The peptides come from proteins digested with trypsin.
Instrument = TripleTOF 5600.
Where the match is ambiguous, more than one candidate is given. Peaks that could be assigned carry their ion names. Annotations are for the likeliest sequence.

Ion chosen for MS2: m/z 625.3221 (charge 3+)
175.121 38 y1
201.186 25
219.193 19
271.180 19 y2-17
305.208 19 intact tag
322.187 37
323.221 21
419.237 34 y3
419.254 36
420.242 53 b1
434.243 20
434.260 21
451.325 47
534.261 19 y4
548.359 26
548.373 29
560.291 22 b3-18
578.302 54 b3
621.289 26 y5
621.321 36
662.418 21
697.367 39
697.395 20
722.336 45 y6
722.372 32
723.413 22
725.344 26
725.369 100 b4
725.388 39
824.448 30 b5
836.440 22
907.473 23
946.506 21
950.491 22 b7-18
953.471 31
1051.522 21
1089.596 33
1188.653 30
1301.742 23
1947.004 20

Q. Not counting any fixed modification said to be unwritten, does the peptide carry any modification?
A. Yes, the peptide has an iTRAQ 8-plex tag on the N-terminus and deamidation on N12.

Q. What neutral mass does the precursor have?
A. The neutral mass is 1872.944 Da, from (m/z − 1.00728) × 3.

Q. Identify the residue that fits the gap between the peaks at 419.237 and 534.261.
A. Subtraction gives 115.024, which matches the residue mass of asparagine (N) with deamidation (115.027).

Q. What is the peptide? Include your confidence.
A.
#1 (+304.21)-DTGFVGSALTSN(+0.98)MIR (99%)

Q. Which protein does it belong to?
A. Methanethiol oxidase (Ahy_B04g069106, A0A444ZBQ0), residues 288 to 302 (not unique: other genes encoding it, 1).

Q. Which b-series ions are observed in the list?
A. b1, b3, b4 and b5.